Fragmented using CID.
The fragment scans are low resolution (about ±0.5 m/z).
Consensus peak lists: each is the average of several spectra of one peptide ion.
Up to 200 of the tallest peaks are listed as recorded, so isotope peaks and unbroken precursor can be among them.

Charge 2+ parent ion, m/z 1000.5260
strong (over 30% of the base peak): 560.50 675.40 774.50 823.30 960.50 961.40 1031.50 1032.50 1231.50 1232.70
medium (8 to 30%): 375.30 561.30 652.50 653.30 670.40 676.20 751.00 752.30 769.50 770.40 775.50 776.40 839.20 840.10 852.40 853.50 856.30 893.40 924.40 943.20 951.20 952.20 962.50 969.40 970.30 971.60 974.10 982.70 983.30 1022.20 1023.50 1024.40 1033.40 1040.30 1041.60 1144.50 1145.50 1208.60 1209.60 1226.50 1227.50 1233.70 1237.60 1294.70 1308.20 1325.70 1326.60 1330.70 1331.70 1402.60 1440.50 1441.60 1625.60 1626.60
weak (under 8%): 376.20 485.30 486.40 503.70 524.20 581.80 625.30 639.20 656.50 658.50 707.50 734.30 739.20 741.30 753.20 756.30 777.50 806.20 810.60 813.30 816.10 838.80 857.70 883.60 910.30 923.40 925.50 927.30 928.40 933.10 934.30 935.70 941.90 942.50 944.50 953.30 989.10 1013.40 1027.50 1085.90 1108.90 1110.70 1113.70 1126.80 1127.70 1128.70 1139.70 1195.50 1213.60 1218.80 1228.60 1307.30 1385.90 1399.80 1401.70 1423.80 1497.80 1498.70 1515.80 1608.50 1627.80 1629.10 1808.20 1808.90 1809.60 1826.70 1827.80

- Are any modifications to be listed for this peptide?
  Modifications to report: none.

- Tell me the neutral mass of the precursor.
  Take the m/z, subtract 1.00728, multiply what remains by 2, and you get 1999.037 Da.

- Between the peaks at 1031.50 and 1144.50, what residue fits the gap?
  Difference 113.00, in line with leucine or isoleucine (L/I) (residue mass 113.08).

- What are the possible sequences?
  * EEILNAVSLAWVDGQSLR (0.99)

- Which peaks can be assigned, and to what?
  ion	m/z
y3	375.30
y5	560.50
y6	675.40
y7	774.50
y8	960.50
y9	1031.50
y10	1144.50
y11	1231.50
y12	1330.70
y13	1401.70
y14	1515.80
b6	670.40
b7	769.50
b8	856.30
b9	969.40
b11	1226.50
b12	1325.70
y7-H2O	756.30
y8-H2O	942.50
y11-H2O	1213.60
y14-NH3	1498.70
b6-H2O	652.50
b7-NH3	752.30
b10-NH3	1023.50
b11-H2O	1208.60
b11-NH3	1209.60
b13-NH3	1423.80
b17-NH3	1808.90
a7	741.30
y3 13C	376.20
b7-NH3 13C	753.20
y7 13C	775.50
y8 13C	961.40
b9 13C	970.30
b10-NH3 13C	1024.40
y9 13C	1032.50
y10 13C	1145.50
b11 13C	1227.50
y11 13C	1232.70
b12 13C	1326.60
y12 13C	1331.70

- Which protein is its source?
  2-methylcitrate dehydratase (prpD, P77243), residues 192 to 209.

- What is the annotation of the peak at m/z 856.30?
  That's b8 at m/z 856.30, in other words the first 8 residues (EEILNAVS), charge 1+.